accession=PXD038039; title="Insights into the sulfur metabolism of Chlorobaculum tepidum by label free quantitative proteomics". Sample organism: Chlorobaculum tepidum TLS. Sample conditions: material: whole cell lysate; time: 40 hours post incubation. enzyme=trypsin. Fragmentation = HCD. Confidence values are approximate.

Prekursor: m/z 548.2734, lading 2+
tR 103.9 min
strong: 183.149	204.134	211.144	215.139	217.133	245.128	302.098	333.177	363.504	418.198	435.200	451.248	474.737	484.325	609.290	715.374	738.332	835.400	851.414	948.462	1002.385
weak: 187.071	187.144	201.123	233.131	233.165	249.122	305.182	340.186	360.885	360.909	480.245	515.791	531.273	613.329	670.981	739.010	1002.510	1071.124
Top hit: FPIEEFEGK 99%
Calculated mass: 1094.5284 Da | Error: +3.5 ppm | Intensity explained: 58% | Bonds covered: 7 of 8 | From protein: Hydrogenase/sulfur reductase, gamma subunit (hydG-2, Q8KD07) | Taxon: Chlorobaculum tepidum | Precursor neutral mass: 1094.532 Da
Labelled peaks: 204.134 is y2 | 333.177 is y3 | 480.245 is y4 | 609.290 is y5 | 738.332 is y6 | 851.414 is y7 | 948.462 is y8 | 474.737 is y8(2+) | 245.128 is b2 | 217.133 is a2 | 183.149 is internal PI-CO | 187.071 is internal EG | 211.144 is internal PI | 340.186 is internal PIE